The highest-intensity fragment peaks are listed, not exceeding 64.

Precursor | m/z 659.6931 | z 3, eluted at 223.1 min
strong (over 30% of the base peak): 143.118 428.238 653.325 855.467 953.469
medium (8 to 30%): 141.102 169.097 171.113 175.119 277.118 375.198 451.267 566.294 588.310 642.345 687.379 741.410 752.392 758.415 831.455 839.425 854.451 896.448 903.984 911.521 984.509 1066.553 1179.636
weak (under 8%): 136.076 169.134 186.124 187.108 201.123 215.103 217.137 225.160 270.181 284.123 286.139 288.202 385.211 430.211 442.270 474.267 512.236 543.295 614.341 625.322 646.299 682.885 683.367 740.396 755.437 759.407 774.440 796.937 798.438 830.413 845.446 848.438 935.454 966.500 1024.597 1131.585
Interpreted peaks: 136.076 -> imm. Y; 143.118 -> a2+; 169.097 -> internal-SV-H2O; 171.113 -> b2+; 175.119 -> y1+; 187.108 -> internal-SV; 215.103 -> internal-VD; 270.181 -> b3+; 288.202 -> y2+; 385.211 -> b4+; 451.267 -> y3+; 566.294 -> y4+; 653.325 -> y5+; 682.885 -> y12++; 740.396 -> y13++; 752.392 -> y6+; 796.937 -> y14++; 798.438 -> b7+; 839.425 -> y7+; 845.446 -> b16++; 854.451 -> y15++; 896.448 -> y8+; 903.984 -> y16++; 911.521 -> b8+; 935.454 -> y9-H2O+; 953.469 -> y9+; 1024.597 -> b9+; 1066.553 -> y10+; 1179.636 -> y11+
Candidate: GLVDLDK(+57.02)LLGGSVSDYIR
ID confidence: good
Chemical formula: C87H145N23O29 | Monoisotopic mass: 1976.0579 Da | Error: -0.2 ppm | Matched intensity: 51% | Bond coverage: 16 of 17 | Precursor neutral mass: 1976.057 Da | Residues whose order the peaks leave open: G1-L2

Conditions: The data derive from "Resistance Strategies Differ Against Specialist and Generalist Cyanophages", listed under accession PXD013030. Sample details: organism: Synechococcus; treatment: cyanophage infection. Cleaved with trypsin. Spectra were recorded on Q Exactive using HCD fragmentation.